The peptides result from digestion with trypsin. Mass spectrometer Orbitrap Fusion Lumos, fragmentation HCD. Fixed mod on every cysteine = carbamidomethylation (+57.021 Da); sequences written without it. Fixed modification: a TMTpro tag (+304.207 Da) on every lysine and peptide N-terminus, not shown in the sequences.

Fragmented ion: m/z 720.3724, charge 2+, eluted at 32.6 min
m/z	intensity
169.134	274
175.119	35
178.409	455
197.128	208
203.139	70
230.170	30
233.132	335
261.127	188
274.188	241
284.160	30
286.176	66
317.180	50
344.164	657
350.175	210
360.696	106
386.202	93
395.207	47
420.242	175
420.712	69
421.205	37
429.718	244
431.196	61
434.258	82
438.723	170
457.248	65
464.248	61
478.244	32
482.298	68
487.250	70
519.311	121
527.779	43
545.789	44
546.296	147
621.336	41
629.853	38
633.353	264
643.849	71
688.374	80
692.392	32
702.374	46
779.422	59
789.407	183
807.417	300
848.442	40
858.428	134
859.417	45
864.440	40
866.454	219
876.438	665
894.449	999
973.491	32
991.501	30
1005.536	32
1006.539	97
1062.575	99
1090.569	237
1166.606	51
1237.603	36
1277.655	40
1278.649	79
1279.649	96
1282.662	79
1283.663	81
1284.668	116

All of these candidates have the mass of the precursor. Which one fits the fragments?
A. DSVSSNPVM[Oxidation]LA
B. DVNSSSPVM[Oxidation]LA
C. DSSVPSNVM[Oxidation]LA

Answer: B

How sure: 99%
Ions assigned: b6 (894.449), b6-18 (876.438), internal PVM[Oxidation] (344.164), b5 (807.417), b3 (633.353), b8 (1090.569), a6 (866.454), y3 (350.175), b5-18 (789.407), b1 (420.242), y5 (546.296), b2 (519.311), a8 (1062.575), prec-64^2 (688.374), y2 (203.139), y5-64 (482.298), y3-64 (286.176), internal PVM[Oxidation]L (457.248), internal SPVM[Oxidation] (431.196), a5 (779.422), b4-18 (702.374), b9 (1237.603), b7-18 (973.491), b7 (991.501), internal SPV (284.160)